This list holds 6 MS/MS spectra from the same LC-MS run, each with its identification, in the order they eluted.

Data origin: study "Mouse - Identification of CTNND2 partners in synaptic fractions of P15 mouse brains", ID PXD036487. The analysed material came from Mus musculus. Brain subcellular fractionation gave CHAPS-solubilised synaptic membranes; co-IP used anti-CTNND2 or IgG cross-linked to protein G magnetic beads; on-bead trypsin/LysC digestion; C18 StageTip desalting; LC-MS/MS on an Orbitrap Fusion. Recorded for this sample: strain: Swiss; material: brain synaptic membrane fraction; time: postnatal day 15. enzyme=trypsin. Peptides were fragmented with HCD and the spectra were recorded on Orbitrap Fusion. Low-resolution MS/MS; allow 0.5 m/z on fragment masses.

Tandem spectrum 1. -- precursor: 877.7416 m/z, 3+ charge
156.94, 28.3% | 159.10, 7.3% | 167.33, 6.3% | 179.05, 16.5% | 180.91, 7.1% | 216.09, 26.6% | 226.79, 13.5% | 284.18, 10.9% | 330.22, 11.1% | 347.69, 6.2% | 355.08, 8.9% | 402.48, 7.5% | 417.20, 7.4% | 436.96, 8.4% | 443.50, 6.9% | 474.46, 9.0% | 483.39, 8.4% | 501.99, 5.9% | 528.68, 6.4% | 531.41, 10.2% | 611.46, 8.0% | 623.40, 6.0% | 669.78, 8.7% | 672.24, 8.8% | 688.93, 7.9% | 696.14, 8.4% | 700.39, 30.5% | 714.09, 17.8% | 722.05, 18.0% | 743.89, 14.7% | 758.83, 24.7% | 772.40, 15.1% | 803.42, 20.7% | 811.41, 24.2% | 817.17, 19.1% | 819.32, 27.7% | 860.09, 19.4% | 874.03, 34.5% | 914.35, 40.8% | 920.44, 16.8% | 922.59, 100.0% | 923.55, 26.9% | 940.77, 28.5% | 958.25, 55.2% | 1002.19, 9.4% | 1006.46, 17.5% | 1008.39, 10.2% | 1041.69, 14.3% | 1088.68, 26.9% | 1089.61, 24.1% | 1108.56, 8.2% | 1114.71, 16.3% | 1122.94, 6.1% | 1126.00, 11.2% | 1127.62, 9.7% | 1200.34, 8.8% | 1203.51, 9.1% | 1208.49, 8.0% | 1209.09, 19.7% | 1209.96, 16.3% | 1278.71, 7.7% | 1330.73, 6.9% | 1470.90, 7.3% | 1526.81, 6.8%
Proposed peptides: {"SQSNSNVAPGEKQTDPSTPQQESSK": "probable"}
Assigned peaks: y7 at 803.42 | y7^2+ at 402.48 | y10 at 1088.68 | y11 at 1203.51 | y16^2+ at 874.03 | y17^2+ at 922.59 | y18^2+ at 958.25 | y19^3+ at 672.24 | y23^2+ at 1208.49 | b2 at 216.09 | b4 at 417.20 | b7-NH3 at 700.39 | b15-NH3 at 1526.81

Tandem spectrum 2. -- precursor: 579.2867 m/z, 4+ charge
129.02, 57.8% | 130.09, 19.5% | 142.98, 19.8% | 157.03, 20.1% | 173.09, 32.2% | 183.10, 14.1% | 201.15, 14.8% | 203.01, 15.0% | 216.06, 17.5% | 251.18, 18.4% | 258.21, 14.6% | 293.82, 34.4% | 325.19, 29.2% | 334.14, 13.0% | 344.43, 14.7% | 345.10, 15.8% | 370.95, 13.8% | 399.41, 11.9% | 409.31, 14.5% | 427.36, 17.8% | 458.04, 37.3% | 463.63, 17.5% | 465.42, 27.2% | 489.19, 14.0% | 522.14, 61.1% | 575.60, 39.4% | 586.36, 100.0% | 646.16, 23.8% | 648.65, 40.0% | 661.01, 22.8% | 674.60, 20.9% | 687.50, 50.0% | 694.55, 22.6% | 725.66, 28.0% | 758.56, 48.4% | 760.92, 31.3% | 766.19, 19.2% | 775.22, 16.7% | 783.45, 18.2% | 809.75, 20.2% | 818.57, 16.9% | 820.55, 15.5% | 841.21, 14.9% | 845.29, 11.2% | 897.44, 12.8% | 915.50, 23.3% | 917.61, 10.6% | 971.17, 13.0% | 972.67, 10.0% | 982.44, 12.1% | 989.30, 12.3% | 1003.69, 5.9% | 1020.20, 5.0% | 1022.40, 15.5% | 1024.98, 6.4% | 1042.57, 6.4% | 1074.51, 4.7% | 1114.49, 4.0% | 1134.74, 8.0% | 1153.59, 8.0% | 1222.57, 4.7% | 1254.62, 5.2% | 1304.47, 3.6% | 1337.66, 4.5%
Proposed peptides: {"EAGLSQSHDDLSNTTATPSVRK": "secure"}
Assigned peaks: y6 at 687.50 | y6^2+ at 344.43 | y7 at 758.56 | y10 at 1074.51 | y18^2+ at 972.67 | y18^3+ at 648.65 | b2 at 201.15 | b3 at 258.21 | b11 at 1153.59 | y19-H2O^2+ at 1020.20 | b2-H2O at 183.10 | b10-H2O at 1022.40 | b12-H2O at 1222.57 | b13-NH3 at 1337.66 | a2 at 173.09 | a9 at 897.44 | y5^2+ or b6^2+ at 293.82 | b6 or y5 at 586.36

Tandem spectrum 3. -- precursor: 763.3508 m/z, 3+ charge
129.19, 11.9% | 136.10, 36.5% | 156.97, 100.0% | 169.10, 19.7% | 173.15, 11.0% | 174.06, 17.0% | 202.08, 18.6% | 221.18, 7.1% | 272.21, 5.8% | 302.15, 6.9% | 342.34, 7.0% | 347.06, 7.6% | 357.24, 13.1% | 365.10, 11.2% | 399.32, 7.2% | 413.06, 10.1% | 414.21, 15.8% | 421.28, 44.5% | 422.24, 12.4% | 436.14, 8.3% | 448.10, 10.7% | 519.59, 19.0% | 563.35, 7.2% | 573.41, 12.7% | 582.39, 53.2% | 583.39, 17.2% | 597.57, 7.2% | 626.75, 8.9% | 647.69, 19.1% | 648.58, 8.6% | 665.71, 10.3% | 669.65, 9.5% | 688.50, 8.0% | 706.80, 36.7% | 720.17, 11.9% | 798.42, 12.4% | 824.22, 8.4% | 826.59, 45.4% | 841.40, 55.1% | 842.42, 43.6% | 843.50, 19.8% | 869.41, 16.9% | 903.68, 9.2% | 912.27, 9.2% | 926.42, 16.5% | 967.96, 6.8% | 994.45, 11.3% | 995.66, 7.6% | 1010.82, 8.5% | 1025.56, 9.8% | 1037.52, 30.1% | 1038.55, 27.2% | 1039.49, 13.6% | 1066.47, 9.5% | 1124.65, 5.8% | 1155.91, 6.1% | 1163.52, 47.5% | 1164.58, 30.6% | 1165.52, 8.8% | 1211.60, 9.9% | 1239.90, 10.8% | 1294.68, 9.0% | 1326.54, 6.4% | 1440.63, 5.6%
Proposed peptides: {"IGPSGANSGGPVMPSDYQHSSSR": "probable"}
Assigned peaks: y4 at 436.14 | y5 at 573.41 | y9 at 1066.47 | y10 at 1163.52 | y10^2+ at 582.39 | y11 at 1294.68 | y11^2+ at 647.69 | y17^2+ at 903.68 | y20^2+ at 1010.82 | y21^3+ at 706.80 | b10 at 798.42 | b11^2+ at 448.10 | b12 at 994.45 | b13^2+ at 563.35 | y1-H2O at 156.97 | y12-H2O^2+ at 688.50 | Y immonium at 136.10 | y10 13C at 1164.58

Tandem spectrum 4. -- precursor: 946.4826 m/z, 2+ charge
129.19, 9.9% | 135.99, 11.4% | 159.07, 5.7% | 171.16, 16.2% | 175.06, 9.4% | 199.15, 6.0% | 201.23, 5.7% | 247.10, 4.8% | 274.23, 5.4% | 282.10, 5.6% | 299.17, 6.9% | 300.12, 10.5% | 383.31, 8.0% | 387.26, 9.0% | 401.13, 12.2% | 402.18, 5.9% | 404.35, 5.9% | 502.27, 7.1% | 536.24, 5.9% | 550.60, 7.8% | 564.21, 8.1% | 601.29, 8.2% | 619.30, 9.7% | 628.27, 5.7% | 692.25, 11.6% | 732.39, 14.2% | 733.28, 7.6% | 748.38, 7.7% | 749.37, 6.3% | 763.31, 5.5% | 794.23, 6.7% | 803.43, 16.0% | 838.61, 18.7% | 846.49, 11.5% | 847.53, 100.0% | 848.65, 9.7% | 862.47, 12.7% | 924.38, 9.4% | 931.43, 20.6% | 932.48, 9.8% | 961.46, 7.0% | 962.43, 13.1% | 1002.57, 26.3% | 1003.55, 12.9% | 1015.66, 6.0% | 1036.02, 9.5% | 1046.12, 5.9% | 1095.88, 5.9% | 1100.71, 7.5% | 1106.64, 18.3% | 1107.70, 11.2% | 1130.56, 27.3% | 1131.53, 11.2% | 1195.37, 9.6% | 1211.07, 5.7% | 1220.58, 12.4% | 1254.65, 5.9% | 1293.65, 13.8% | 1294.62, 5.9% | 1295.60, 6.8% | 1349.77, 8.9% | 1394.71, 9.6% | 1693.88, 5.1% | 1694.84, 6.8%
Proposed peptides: {"VVPSDTYQAQAMVDIVR": "secure"}
Assigned peaks: y1 at 175.06 | y2 at 274.23 | y3 at 387.26 | y4 at 502.27 | y5 at 601.29 | y6 at 732.39 | y7 at 803.43 | y8 at 931.43 | y9 at 1002.57 | y10 at 1130.56 | y11 at 1293.65 | y12 at 1394.71 | y15 at 1693.88 | y15^2+ at 847.53 | b2 at 199.15 | b4 at 383.31 | b9 at 961.46 | y15-H2O^2+ at 838.61 | a2 at 171.16 | Y immonium at 135.99 | y6 13C at 733.28 | y8 13C at 932.48 | y9 13C at 1003.55 | y10 13C at 1131.53 | y11 13C at 1294.62

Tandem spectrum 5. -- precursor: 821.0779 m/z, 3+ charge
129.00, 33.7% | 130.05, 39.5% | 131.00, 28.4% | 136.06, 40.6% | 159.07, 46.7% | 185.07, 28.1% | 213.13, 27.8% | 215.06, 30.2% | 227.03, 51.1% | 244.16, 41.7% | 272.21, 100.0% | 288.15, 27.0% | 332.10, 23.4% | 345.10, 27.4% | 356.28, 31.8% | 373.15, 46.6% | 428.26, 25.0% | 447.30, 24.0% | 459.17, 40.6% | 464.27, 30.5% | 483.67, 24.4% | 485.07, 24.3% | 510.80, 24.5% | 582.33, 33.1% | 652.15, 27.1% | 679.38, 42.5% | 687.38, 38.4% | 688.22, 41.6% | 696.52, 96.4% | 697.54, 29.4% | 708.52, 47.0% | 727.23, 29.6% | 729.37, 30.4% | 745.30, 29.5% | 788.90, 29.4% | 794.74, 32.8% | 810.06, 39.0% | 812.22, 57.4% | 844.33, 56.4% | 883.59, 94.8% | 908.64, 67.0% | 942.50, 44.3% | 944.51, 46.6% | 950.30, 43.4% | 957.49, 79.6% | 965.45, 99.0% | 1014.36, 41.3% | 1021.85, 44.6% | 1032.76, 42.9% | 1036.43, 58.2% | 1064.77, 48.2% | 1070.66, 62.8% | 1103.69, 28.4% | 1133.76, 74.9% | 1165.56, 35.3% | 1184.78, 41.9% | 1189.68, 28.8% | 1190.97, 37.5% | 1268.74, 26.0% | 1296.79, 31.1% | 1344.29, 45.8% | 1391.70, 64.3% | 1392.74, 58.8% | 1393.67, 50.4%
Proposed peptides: {"MHEAIFDLLPEEQTQMLFLR": "secure"}
Assigned peaks: y2 at 288.15 | y5 at 679.38 | y7 at 908.64 | y8 at 1036.43 | y9 at 1165.56 | y11 at 1391.70 | y11^2+ at 696.52 | y17^2+ at 1032.76 | b5 at 582.33 | b6 at 729.37 | b7 at 844.33 | b9 at 1070.66 | b11 at 1296.79 | b17^2+ at 1014.36 | b8 or b16^2+ at 957.49 | y11 13C at 1392.74

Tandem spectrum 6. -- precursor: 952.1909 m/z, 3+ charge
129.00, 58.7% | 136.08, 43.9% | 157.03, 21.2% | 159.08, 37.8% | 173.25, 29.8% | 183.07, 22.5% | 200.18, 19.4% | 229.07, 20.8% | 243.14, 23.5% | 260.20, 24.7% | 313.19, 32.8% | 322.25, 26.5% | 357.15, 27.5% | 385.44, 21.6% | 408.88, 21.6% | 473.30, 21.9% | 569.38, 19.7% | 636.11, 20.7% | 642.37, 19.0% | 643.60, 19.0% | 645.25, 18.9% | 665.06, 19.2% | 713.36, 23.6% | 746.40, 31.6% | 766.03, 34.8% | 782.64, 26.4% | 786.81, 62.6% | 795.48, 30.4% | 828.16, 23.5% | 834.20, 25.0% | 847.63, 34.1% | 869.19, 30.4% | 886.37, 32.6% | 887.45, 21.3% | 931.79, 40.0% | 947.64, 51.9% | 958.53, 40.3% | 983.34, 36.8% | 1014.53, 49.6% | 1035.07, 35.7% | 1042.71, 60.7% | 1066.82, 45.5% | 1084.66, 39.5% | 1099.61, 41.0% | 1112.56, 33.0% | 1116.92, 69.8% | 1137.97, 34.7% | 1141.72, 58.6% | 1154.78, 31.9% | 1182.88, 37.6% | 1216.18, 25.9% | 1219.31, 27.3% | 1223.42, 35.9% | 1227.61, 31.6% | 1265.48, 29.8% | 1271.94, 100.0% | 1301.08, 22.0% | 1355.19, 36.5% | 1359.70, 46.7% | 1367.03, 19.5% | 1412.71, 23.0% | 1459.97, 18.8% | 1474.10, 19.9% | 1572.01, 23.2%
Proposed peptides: {"KALPSSEDLASLAPDLDKITESLSLLK": "probable"}
Assigned peaks: y2 at 260.20 | y12 at 1359.70 | y14 at 1572.01 | y19^2+ at 1014.53 | y23^2+ at 1223.42 | y24^2+ at 1271.94 | b2 at 200.18 | b3 at 313.19 | b3^2+ at 157.03 | b7 at 713.36 | b7^2+ at 357.15 | b11 at 1099.61 | b19^2+ at 983.34 | b22^2+ at 1141.72 | b26^2+ at 1355.19 | y2-NH3 at 243.14 | b2-NH3 at 183.07 | b13^2+ or y6-H2O at 642.37 | y14^2+ or y22^3+ at 786.81 | b24^3+ or b8 at 828.16